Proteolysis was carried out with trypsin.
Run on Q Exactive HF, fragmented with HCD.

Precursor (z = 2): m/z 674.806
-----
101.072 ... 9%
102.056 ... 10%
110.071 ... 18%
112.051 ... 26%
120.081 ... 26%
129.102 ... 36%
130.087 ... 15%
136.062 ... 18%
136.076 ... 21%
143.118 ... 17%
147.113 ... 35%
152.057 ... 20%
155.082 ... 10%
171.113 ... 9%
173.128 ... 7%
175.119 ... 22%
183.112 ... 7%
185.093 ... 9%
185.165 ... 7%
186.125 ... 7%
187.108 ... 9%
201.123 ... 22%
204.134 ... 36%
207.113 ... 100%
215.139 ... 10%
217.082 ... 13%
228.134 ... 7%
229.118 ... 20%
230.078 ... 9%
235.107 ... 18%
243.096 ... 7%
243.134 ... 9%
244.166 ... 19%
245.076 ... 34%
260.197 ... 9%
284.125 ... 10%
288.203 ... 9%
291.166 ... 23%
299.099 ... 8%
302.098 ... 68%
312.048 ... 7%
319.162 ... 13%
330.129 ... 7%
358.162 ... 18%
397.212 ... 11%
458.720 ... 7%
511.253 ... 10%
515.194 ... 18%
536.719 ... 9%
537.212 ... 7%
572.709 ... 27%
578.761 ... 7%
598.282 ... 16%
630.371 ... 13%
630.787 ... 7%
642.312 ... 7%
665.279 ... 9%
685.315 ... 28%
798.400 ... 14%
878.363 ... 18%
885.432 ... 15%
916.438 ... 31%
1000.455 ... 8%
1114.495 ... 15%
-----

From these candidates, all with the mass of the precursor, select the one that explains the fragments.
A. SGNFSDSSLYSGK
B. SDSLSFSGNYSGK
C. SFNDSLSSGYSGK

Final answer: C, SFNDSLSSGYSGK. b and y ions that find a matching peak: 3 for A, 3 for B and 11 for C.

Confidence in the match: very high
Fragment annotation: {"y1+": 147.113, "y2+": 204.134, "y3+": 291.166, "y5+": 511.253, "y6+": 598.282, "y7+": 685.315, "y8+": 798.400, "y9+": 885.432, "y10+": 1000.455, "y11+": 1114.495, "b2+": 235.107, "y1-H2O+": 129.102, "y1-NH3+": 130.087, "y2-H2O+": 186.125, "y2-NH3+": 187.108, "a2+": 207.113, "Imm-F": 120.081, "Imm-Y": 136.076}